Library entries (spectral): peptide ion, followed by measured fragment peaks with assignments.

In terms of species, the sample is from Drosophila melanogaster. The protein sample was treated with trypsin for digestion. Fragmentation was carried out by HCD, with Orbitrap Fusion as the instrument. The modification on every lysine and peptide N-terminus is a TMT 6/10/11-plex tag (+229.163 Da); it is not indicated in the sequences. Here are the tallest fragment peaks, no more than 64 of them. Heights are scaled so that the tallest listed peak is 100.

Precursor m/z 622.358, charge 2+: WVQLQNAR
136.076: 4%; 158.092: 13% = y1-17; 173.149: 5%; 175.119: 36% = y1; 176.160: 7%; 186.087: 4% = internal-NA; 186.153: 6%; 188.160: 7%;
197.128: 4%; 228.134: 7% = internal-VQ; 229.129: 6% = y2-17; 230.170: 100% = cleaved tag; 242.150: 6% = internal-QL; 243.108: 3% = internal-QN; 244.165: 4%; 246.156: 7% = y2;
248.180: 12%; 301.243: 4%; 322.192: 5%; 326.145: 5%; 331.217: 7%; 343.172: 12% = y3-17; 343.254: 6%; 360.198: 5% = y3;
370.208: 3% = internal-QLQ; 376.275: 14%; 388.254: 17% = a1; 416.249: 38% = b1; 425.256: 10%; 444.302: 6%; 457.342: 5%; 471.231: 5% = y4-17;
473.328: 19%; 487.323: 6% = a2; 488.257: 9% = y4; 515.317: 33% = b2; 532.344: 6%; 557.385: 4%; 558.389: 41%; 584.314: 3% = y5-17;
601.341: 13% = y5; 607.365: 7%; 613.845: 5% = prec-17^2+; 615.382: 5% = a3; 636.391: 4%; 643.376: 60% = b3; 712.373: 6% = y6-17; 728.465: 5% = a4;
729.400: 24% = y6; 754.916: 4%; 756.460: 26% = b4; 770.428: 4%; 773.488: 4%; 786.419: 8%; 828.468: 41% = y7; 884.519: 16% = b5;
998.562: 9% = b6; 1014.546: 23%; 1068.558: 4%; 1069.549: 5%; 1071.565: 6%; 1085.581: 33%; 1086.583: 64%; 1088.590: 76%
Certainty: firm, 99%